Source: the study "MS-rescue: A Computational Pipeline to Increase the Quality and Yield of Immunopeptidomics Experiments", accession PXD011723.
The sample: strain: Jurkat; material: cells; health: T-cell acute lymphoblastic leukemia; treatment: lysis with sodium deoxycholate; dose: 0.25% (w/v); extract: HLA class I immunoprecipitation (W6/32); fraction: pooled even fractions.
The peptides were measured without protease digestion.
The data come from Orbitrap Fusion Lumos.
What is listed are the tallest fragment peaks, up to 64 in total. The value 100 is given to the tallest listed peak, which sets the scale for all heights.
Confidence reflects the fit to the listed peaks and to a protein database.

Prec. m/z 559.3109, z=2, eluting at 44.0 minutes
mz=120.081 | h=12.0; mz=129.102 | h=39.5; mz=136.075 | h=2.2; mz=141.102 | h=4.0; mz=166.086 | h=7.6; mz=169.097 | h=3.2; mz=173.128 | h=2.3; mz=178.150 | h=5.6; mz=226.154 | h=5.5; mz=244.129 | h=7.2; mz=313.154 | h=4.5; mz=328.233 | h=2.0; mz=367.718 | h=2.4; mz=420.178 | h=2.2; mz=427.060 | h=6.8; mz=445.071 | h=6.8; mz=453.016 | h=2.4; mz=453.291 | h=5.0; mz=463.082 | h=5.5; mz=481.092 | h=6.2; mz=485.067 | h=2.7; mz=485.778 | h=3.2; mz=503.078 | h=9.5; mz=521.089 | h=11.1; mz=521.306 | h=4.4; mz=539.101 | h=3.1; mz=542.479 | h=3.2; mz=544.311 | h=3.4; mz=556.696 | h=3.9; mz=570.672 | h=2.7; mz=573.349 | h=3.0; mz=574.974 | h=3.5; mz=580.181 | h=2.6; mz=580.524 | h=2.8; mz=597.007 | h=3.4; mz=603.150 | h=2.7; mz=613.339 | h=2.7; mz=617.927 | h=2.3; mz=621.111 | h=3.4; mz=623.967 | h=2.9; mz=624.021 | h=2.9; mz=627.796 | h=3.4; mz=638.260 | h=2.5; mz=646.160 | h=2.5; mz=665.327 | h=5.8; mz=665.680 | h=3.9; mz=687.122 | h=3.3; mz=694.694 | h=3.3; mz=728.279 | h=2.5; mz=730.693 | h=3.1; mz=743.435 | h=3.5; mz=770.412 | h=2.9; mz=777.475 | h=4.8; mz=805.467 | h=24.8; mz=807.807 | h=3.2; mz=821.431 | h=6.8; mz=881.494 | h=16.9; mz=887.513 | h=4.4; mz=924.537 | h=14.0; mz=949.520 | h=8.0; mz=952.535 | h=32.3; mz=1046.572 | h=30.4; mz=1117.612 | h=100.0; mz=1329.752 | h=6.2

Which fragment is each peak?
y1 +F: 166.086
y2 +F: 313.154
y6: 665.327
y7 +R: 821.431
y8 +K: 949.520
y9 +P: 1046.572
b2 +AP: 169.097
b4 +KR: 453.291
b7(2+) +PPS: 367.718
b8 +A: 805.467
b9 +F: 952.535
a2: 141.102
a8: 777.475
a9: 924.537
prec: 1117.612
Imm-F: 120.081

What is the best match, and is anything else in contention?
- APKRPPSAFF	99%

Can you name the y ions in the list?
y1, y2, y6, y7, y8 and y9.